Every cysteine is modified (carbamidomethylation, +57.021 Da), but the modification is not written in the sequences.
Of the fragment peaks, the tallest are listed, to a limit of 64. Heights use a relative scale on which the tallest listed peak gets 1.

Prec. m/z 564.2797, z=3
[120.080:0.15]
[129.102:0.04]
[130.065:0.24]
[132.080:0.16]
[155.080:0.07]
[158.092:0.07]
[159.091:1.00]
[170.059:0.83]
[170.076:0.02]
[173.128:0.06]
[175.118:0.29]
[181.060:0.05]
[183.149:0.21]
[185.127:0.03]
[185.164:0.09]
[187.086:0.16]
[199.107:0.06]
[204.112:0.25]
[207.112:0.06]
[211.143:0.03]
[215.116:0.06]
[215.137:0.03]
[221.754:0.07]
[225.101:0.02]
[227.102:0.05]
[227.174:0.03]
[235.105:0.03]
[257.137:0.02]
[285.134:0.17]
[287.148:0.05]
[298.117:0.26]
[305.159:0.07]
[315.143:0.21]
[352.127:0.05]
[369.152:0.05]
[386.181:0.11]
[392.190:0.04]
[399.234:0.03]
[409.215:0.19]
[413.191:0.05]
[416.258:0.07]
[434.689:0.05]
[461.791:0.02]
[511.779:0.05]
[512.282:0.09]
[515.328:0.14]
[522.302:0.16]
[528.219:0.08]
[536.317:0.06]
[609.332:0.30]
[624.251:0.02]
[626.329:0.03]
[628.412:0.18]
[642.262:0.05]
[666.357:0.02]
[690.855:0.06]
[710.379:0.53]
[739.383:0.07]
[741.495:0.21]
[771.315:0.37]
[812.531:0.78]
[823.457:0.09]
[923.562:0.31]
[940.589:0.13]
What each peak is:
y1 +R 175.118
y3 +SF 409.215
y4 +I 522.302
y5 +S 609.332
y6 +T 710.379
y7 +I 823.457
b2 +FH 285.134
b3 +Q 413.191
b4 +D 528.219
b6 +WG 771.315
b7++ +P 434.689
y1-NH3 158.092
y2-NH3 305.159
y3-NH3 392.190
a2 257.137
immonium F 120.080
immonium W 159.091
Ranked matches:
1. FHQDWGPITSISFR: 99%
PTMs: none | Elemental formula: C79H111N21O21 | Explained intensity: 39% | Bonds covered: 10 of 13 | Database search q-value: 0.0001 | Source protein: WD repeat domain 36 (Wdr36, Q3TAQ9) | Position in protein: 232-245 | Taxon: Mus musculus | Measured neutral mass: 1689.817 Da | Order not shown by the fragments: F1-H2, W5-G6, S12-F13
Further peaks fit a co-eluting peptide: WQALLVQIR [z=2] - b2 315.143, b3 386.181, y3 416.258, y4 515.328, y5 628.412, y6 741.495, y7 812.531, y8 940.589

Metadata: The origin of the sample is Mus musculus. Lysis in urea/thiourea/SDS buffer, DTT reduction, IAM alkylation, trypsin digestion; high-pH reversed-phase fractionation into five fractions; Ultimate 3000 nanoLC with Q Exactive HF data-dependent MS/MS. The sample: material: male germ cells; fraction: fraction 5. Digestion enzyme: trypsin. The instrument in this experiment was Q Exactive HF; ions were fragmented by HCD.